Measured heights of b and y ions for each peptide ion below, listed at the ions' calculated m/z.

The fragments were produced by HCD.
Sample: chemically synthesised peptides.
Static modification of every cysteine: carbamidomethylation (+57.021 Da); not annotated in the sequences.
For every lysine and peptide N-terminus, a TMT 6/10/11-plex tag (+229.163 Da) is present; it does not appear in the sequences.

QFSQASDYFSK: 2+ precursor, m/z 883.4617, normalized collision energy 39
358.229 / 100 "b1"
376.276 / 40 "y1"
463.308 / 44 "y2"
505.297 / 38 "b2"
592.329 / 32 "b3"
610.376 / 29 "y3"
720.388 / 32 "b4"
773.440 / 51 "y4"
791.425 / 18 "b5"
878.457 / 7 "b6"
888.466 / 10 "y5"
975.498 / 18 "y6"
993.484 / 36 "b7"
1046.536 / 12 "y7"
1156.547 / 8 "b8"
1174.594 / 3 "y8"
1261.626 / 6 "y9"
1303.616 / 3 "b9"
1390.648 / 2 "b10"
1408.695 / 6 "y10"

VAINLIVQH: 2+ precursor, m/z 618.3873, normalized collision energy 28
156.077 / 100 "y1"
284.135 / 28 "y2"
329.239 / 5 "b1"
383.204 / 24 "y3"
400.276 / 5 "b2"
496.288 / 4 "y4"
513.360 / 9 "b3"
627.403 / 29 "b4"
723.415 / 1 "y6"
740.487 / 74 "b5"
853.571 / 96 "b6"
907.536 / 3 "y8"
952.639 / 98 "b7"
1080.698 / 70 "b8"

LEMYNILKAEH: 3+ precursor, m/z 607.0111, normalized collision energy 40
156.077 / 100 "y1"
285.119 / 8 "y2"
343.254 / 28 "b1"
356.156 / 12 "y3"
357.211 / 5 "y4++"
413.753 / 6 "y5++"
472.297 / 71 "b2"
603.337 / 90 "b3"
713.414 / 24 "y4"
732.438 / 29 "b8++"
766.401 / 47 "b4"
767.957 / 12 "b9++"
826.498 / 26 "y5"
832.478 / 10 "b10++"
880.444 / 80 "b5"
939.582 / 4 "y6"
993.528 / 18 "b6"
1106.612 / 5 "b7"

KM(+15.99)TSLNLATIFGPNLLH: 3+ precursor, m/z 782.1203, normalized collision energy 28
156.077 / 100 "y1"
269.161 / 27 "y2"
382.245 / 3 "y3"
418.259 / 2 "b3++"
461.775 / 5 "b4++"
496.288 / 4 "y4"
518.317 / 7 "b5++"
575.339 / 20 "b6++"
593.341 / 9 "y5"
631.881 / 24 "b7++"
650.362 / 20 "y6"
655.367 / 3 "y12++"
667.399 / 37 "b8++"
717.923 / 44 "b9++"
734.464 / 2 "b2"
774.465 / 39 "b10++"
797.430 / 26 "y7"
847.999 / 36 "b11++"
876.510 / 27 "b12++"
910.515 / 7 "y8"
982.058 / 14 "b14++"
1011.562 / 12 "y9"
1038.600 / 17 "b15++"
1082.599 / 9 "y10"
1095.142 / 17 "b16++"
1195.683 / 3 "y11"

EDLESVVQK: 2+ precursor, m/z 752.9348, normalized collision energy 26
359.213 / 34 "b1"
376.276 / 49 "y1"
474.240 / 100 "b2"
504.334 / 50 "y2"
587.324 / 24 "b3"
603.403 / 48 "y3"
702.471 / 17 "y4"
716.366 / 50 "b4"
789.503 / 48 "y5"
803.398 / 29 "b5"
902.467 / 34 "b6"
918.546 / 22 "y6"
1001.535 / 31 "b7"
1031.630 / 43 "y7"
1129.594 / 20 "b8"
1146.657 / 19 "y8"

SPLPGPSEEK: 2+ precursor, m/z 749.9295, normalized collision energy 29
317.202 / 72 "b1"
376.276 / 18 "y1"
409.727 / 2 "y5++"
414.255 / 1 "b2"
486.764 / 59 "y7++"
505.318 / 15 "y2"
527.339 / 91 "b3"
543.306 / 3 "y8++"
591.832 / 32 "y9++"
624.392 / 2 "b4"
634.361 / 4 "y3"
681.413 / 9 "b5"
721.393 / 1 "y4"
818.446 / 13 "y5"
865.498 / 1 "b7"
875.467 / 10 "y6"
972.520 / 100 "y7"
994.541 / 7 "b8"
1123.583 / 8 "b9"
1182.657 / 53 "y9"

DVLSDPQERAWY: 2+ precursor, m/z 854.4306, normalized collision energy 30
182.081 / 1 "y1"
345.197 / 15 "b1"
368.160 / 2 "y2"
444.266 / 10 "b2"
557.350 / 8 "b3"
595.299 / 4 "y4"
635.335 / 8 "b9++"
644.382 / 4 "b4"
670.854 / 4 "b10++"
724.341 / 1 "y5"
759.409 / 100 "b5"
763.894 / 11 "b11++"
949.453 / 97 "y7"
984.520 / 2 "b7"
1064.480 / 1 "y8"
1113.562 / 2 "b8"
1151.512 / 4 "y9"
1264.596 / 4 "y10"
1363.664 / 4 "y11"

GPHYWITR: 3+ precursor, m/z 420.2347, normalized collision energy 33
175.119 / 25 "y1"
261.155 / 72 "b3++"
276.167 / 18 "y2"
287.192 / 63 "b1"
342.687 / 14 "b4++"
369.700 / 1 "y5++"
384.244 / 56 "b2"
389.251 / 61 "y3"
435.727 / 6 "b5++"
438.230 / 2 "y6++"
486.756 / 2 "y7++"
492.269 / 2 "b6++"
521.303 / 83 "b3"
575.330 / 100 "y4"
684.367 / 8 "b4"
738.393 / 47 "y5"
875.452 / 2 "y6"

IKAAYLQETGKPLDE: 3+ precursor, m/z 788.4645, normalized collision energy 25
263.087 / 4 "y2"
343.254 / 4 "b1"
350.760 / 4 "b2++"
386.278 / 6 "b3++"
421.797 / 25 "b4++"
473.224 / 94 "y4"
494.779 / 12 "y7++"
503.328 / 44 "b5++"
559.871 / 79 "b6++"
623.900 / 98 "b7++"
679.872 / 4 "y10++"
688.421 / 100 "b8++"
738.945 / 67 "b9++"
767.456 / 17 "b10++"
830.482 / 6 "y5"
887.504 / 21 "y6"
946.085 / 73 "b11++"
988.551 / 19 "y7"
1005.650 / 4 "b5"
1011.070 / 2 "y14++"
1117.594 / 10 "y8"
1118.734 / 2 "b6"
1245.652 / 4 "y9"

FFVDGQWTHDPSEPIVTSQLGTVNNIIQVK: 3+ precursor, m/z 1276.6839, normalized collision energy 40
376.276 / 94 "y1"
377.239 / 30 "b1"
475.344 / 45 "y2"
524.307 / 39 "b2"
603.403 / 66 "y3"
623.375 / 28 "b3"
674.338 / 9 "b9++"
716.487 / 54 "y4"
731.851 / 68 "b10++"
738.402 / 100 "b4"
795.424 / 14 "b5"
823.894 / 9 "b12++"
829.571 / 12 "y5"
888.415 / 24 "b13++"
923.482 / 73 "b6"
936.941 / 12 "b14++"
943.614 / 14 "y6"
1057.657 / 22 "y7"
1109.562 / 38 "b7"
1210.609 / 30 "b8"
1314.794 / 14 "y10"
1347.668 / 11 "b9"
1427.878 / 9 "y11"
1462.695 / 37 "b10"

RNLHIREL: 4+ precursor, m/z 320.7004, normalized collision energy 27
132.102 / 8 "y1"
193.639 / 10 "b1++"
250.661 / 53 "b2++"
250.824 / 21 "b4+++"
265.668 / 5 "y4++"
307.203 / 44 "b3++"
334.198 / 11 "y5++"
340.552 / 17 "b6+++"
375.732 / 64 "b4++"
383.567 / 9 "b7+++"
417.246 / 100 "y3"
432.274 / 9 "b5++"
530.330 / 85 "y4"
613.398 / 8 "b3"
667.389 / 8 "y5"

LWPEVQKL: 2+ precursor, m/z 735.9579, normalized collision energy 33
343.254 / 95 "b1"
471.795 / 6 "y6++"
489.360 / 12 "y2"
529.334 / 88 "b2"
564.834 / 11 "y7++"
617.418 / 18 "y3"
670.411 / 24 "b7++"
716.487 / 16 "y4"
755.429 / 9 "b4"
845.529 / 6 "y5"
854.497 / 8 "b5"
942.582 / 100 "y6"
982.556 / 4 "b6"
1128.661 / 41 "y7"